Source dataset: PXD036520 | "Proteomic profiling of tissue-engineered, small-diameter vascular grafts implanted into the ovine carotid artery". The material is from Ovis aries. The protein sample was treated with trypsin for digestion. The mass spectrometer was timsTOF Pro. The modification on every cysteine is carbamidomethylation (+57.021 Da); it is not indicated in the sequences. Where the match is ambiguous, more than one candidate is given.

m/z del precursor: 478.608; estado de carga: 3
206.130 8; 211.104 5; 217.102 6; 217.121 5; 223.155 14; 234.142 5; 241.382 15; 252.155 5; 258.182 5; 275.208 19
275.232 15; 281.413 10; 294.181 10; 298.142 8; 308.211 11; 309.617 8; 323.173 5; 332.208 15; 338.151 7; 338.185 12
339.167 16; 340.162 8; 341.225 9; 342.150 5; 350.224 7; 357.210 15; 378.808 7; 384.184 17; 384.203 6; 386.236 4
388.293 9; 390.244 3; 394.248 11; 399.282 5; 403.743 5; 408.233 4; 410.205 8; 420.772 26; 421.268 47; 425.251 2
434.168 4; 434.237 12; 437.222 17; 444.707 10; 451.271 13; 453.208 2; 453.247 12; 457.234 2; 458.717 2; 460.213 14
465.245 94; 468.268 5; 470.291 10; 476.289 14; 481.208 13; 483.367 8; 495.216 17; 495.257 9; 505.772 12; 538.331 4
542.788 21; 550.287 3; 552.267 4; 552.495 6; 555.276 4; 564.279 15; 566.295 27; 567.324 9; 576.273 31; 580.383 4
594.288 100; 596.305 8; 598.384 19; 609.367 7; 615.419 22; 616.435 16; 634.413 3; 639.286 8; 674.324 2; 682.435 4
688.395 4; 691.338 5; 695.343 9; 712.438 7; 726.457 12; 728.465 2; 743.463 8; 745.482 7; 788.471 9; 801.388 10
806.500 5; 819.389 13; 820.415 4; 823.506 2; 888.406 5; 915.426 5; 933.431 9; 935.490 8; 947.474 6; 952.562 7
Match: HLVDEPQNLIKK (99%)
Elemental formula: C64H108N18O19
Theoretical neutral mass: 1432.8038 Da
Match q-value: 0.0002
Ions assigned:
| m/z | ion |
|---|---|
| 223.155 | a_2 |
| 258.182 | y_2-NH3 |
| 275.208 | y_2 |
| 308.211 | y_5(2+) |
| 332.208 | b_3-H2O |
| 340.162 | PQN internal |
| 350.224 | b_3 |
| 388.293 | y_3 |
| 410.205 | b_7(2+) |
| 420.772 | y_7(2+) |
| 453.247 | PQNL internal |
| 458.717 | b_8-NH3(2+) |
| 465.245 | b_4 |
| 476.289 | y_8-H2O(2+) |
| 483.367 | y_4-H2O |
| 566.295 | a_5 |
| 576.273 | b_5-H2O |
| 594.288 | b_5 |
| 598.384 | y_5-NH3 |
| 615.419 | y_5 |
| 691.338 | b_6 |
| 726.457 | y_6-NH3 |
| 743.463 | y_6 |
| 801.388 | b_7-H2O |
| 819.389 | b_7 |
| 823.506 | y_7-NH3 |
| 915.426 | b_8-H2O |
| 933.431 | b_8 |
| 952.562 | y_8-NH3 |